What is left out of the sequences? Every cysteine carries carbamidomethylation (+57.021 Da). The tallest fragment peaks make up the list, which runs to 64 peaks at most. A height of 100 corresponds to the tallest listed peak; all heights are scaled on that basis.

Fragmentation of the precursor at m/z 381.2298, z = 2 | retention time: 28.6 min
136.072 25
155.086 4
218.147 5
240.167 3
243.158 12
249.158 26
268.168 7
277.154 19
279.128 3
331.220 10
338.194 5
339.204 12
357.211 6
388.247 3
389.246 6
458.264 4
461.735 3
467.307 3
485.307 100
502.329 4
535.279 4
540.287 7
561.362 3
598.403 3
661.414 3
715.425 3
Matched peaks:
ion	m/z
y2 +AK	218.147
y5 +PGL	485.307
y5 2+	243.158
y6 +L	598.403
b2 +YL	277.154
a2	249.158
internal-PGLA	339.204
Proposed peptide: YLPGLAK, probability 80%
Observed mass: 760.445 Da

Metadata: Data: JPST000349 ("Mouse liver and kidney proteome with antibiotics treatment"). Sampled organism(s): Mus musculus. Recorded for this sample: material: kidney. Digested with trypsin. Measured on TripleTOF 5600.